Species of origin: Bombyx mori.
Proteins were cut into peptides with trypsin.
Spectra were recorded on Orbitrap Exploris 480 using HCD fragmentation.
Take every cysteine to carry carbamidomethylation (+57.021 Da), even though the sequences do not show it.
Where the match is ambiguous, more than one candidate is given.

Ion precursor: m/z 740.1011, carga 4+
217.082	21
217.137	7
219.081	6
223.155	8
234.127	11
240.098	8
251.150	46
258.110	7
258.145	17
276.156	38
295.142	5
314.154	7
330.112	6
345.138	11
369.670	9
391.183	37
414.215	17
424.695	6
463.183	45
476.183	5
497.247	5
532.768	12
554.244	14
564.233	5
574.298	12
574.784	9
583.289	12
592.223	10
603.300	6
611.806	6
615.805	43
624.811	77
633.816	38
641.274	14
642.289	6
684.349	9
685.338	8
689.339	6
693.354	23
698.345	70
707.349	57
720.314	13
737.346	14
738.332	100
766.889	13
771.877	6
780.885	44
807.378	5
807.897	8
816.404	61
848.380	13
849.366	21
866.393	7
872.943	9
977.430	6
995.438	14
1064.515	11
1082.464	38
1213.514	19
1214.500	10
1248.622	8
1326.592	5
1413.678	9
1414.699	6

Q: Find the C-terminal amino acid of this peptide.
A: Residue: lysine (K).

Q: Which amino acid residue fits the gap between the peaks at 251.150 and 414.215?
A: Between the peaks lies a gap of 163.065, matching tyrosine (Y), for which the residue mass is 163.063.

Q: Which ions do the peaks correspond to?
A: internal SE = 217.082, internal MS = 219.081, a2 = 223.155, internal EQ-H2O = 240.098, b2 = 251.150, internal EQ = 258.110, y2-H2O = 258.145, y2 = 276.156, internal FF = 295.142, y6^2 = 369.670, y3 = 391.183, b3 = 414.215, y7-H2O^2 = 424.695, internal PSYN(deam) = 463.183, internal MSEQ = 476.183, b9^2 = 497.247, b10^2 = 532.768, y4 = 554.244, b11-NH3^2 = 574.784, b11^2 = 583.289, internal PSYN(deam)E = 592.223, b12-H2O^2 = 624.811, b12^2 = 633.816, y5 = 641.274, b13-H2O^2 = 698.345, b13^2 = 707.349, y6-H2O = 720.314, y6 = 738.332, b14-H2O^2 = 771.877, b14^2 = 780.885, b15-NH3^2 = 807.897, b15^2 = 816.404, y7-H2O = 848.380, y7-NH3 = 849.366, y7 = 866.393, b16^2 = 872.943, y8-H2O = 977.430, y8 = 995.438, b10 = 1064.515, y9 = 1082.464, y10 = 1213.514, b12-H2O = 1248.622, y11 = 1326.592, b13 = 1413.678

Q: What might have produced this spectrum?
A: LHYIGHSQGATTFFALMSEQPSYN(deam)EK
ID confidence: 99%
Runners-up: none found

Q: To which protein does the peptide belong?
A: Egg-specific protein (693022, Q17219), residues 322 to 347.

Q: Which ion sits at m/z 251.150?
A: Peak m/z 251.150 -> b2: the first 2 residues (LH), charge 1+.

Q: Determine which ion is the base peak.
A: Peak m/z 738.332 -> y6: the last 6 residues (PSYNEK), charge 1+.

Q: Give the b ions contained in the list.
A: b2, b3, b9, b10, b11, b12, b13, b14, b15 and b16.